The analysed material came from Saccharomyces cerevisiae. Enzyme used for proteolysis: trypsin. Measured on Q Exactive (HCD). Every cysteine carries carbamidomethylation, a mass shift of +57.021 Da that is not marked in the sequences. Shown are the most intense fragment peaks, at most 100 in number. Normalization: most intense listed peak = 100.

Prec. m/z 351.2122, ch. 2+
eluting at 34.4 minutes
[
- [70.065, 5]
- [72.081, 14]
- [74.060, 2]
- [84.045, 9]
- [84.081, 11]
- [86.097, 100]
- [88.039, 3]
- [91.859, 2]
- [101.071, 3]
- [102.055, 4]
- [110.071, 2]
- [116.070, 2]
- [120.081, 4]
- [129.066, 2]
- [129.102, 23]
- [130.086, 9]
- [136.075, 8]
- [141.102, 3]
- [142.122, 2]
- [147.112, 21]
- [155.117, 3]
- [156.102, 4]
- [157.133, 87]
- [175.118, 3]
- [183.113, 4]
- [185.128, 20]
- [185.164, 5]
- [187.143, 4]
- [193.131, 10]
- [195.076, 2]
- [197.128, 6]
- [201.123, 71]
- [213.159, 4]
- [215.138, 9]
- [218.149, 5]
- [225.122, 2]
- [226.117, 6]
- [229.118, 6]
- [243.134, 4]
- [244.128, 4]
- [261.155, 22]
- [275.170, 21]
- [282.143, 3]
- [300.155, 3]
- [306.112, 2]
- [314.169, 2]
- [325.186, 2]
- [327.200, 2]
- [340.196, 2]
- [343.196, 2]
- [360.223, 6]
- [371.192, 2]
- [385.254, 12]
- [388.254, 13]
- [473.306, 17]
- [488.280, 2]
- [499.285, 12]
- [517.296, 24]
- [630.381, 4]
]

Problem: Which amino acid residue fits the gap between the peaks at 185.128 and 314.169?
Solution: The distance between the peaks is 129.041, which fits the residue mass of glutamate (E), 129.043.

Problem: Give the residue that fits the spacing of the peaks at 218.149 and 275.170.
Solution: For a gap of 57.021, the match is glycine (G), with residue mass 57.021.

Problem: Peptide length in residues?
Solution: 7 residues long.

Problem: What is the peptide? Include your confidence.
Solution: ALEIGAK
ID confidence: firm, 99%

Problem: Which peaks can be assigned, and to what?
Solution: y(1) 147.112, y(2) 218.149, y(3) 275.170, y(4) 388.254, y(5) 517.296, y(6) 630.381, b(2) 185.128, b(3) 314.169, y(1)-H2O 129.102, y(1)-NH3 130.086, y(2)-NH3 201.123, y(5)-H2O 499.285, a(2) 157.133, int(GA-CO) 101.071, int(GA) 129.066, int(LE-CO) 215.138, int(LE-H2O) 225.122, int(LE) 243.134, int(EIG-H2O) 282.143, int(EIG) 300.155, int(EIGA) 371.192, Imm-E-H2O 84.045, Imm-K-NH3 84.081, Imm-L/I 86.097, Imm-E 102.055

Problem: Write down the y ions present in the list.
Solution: y1, y2, y3, y4, y5 and y6.